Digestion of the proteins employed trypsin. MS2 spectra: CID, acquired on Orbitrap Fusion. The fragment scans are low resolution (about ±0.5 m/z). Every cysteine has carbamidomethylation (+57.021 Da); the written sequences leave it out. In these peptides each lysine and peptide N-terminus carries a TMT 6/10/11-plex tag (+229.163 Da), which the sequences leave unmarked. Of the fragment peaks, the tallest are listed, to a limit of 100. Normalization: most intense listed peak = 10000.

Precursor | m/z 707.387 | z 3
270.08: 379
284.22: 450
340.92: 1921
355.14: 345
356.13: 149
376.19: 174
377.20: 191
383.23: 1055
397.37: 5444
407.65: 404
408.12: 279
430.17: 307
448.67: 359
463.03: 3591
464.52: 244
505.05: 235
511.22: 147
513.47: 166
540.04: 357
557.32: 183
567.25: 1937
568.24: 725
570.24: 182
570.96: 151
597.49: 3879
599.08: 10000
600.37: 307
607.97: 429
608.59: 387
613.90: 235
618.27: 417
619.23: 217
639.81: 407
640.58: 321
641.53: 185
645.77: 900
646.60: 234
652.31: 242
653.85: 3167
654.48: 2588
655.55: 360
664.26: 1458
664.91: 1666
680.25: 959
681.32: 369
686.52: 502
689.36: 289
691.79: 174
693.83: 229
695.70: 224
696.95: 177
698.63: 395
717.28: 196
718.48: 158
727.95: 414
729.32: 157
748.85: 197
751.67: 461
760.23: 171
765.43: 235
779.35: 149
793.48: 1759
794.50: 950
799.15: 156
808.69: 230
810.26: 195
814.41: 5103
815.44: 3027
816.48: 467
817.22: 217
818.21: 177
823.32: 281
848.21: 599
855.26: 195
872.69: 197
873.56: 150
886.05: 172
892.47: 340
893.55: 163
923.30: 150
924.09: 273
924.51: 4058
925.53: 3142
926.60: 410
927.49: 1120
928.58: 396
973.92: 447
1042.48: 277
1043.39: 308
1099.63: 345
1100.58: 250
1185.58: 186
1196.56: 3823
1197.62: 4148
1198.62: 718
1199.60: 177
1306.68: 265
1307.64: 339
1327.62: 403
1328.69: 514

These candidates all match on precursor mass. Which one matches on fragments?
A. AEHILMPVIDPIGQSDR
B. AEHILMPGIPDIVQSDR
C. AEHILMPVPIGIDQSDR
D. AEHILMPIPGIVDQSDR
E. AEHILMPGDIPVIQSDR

Answer E: AEHILMPGDIPVIQSDR. Series b and y, matched ions: 20 for A, 23 for B, 20 for C, 21 for D and 32 for E.

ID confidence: 99%
Peak annotations:
| m/z | ion |
|---|---|
| 618.27 | y5 |
| 814.41 | y7 |
| 407.65 | y7++ |
| 927.49 | y8 |
| 1042.48 | y9 |
| 1099.63 | y10 |
| 1196.56 | y11 |
| 599.08 | y11++ |
| 1327.62 | y12 |
| 664.26 | y12++ |
| 430.17 | b2 |
| 567.25 | b3 |
| 284.22 | b3++ |
| 680.25 | b4 |
| 340.92 | b4++ |
| 793.48 | b5 |
| 397.37 | b5++ |
| 924.51 | b6 |
| 463.03 | b6++ |
| 597.49 | b9++ |
| 1306.68 | b10 |
| 653.85 | b10++ |
| 600.37 | y5-H2O |
| 765.43 | a5 |
| 568.24 | b3 13C |
| 619.23 | y5 13C |
| 681.32 | b4 13C |
| 794.50 | b5 13C |
| 815.44 | y7 13C |
| 928.58 | y8 13C |
| 1100.58 | y10 13C |